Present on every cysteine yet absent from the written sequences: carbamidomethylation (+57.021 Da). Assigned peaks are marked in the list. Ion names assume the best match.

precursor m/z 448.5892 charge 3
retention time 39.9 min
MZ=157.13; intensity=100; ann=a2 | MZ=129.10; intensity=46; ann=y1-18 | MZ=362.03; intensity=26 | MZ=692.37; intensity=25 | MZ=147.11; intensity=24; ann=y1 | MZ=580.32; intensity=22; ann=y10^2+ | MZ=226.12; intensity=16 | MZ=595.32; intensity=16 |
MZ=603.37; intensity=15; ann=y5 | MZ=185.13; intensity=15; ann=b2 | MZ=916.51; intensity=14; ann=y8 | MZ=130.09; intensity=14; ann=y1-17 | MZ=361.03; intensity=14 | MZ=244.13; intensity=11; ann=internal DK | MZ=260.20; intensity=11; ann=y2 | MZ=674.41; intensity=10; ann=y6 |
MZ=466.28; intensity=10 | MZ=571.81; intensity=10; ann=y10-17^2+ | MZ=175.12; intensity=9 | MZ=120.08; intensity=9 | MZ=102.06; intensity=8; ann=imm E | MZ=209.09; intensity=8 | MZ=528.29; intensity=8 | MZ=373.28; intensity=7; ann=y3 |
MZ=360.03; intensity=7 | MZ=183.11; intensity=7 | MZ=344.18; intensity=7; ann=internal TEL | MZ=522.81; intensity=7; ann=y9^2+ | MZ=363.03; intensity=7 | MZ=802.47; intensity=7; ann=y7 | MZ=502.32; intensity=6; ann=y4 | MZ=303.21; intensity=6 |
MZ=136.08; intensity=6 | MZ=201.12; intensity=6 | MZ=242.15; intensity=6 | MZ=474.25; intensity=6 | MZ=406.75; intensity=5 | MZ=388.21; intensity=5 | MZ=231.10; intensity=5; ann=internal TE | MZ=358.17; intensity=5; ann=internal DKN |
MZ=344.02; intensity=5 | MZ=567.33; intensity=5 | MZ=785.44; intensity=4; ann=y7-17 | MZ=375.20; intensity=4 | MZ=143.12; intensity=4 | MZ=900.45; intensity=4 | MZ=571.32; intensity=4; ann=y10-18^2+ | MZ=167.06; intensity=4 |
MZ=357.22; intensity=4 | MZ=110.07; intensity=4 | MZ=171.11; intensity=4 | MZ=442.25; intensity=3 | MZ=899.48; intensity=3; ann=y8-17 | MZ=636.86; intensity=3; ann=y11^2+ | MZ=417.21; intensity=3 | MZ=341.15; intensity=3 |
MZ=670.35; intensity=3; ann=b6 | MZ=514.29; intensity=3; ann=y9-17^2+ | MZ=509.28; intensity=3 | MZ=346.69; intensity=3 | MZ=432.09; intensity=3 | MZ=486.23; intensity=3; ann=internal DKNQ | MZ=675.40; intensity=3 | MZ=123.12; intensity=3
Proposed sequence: AIDKNQATELLK
Confidence: almost certain
Elemental formula: C58H102N16O20; Theoretical neutral mass: 1342.7456 Da; Protein match: 60S ribosomal protein L7a (Esi_0043_0040, D8LN40); Protein positions: 78-89; Species: Ectocarpus siliculosus; Precursor neutral mass: 1342.746 Da; Order not shown by the fragments: none

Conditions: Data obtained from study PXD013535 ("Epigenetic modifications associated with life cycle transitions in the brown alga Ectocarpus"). This one is from Ectocarpus siliculosus. Experimental condition: strain: Ec32; material: histones from isolated nuclei; extract: acid-extracted histones, SDS-PAGE gel band, protease digest. Enzyme: trypsin. Fragment spectra were generated by HCD and measured on Q Exactive HF-X.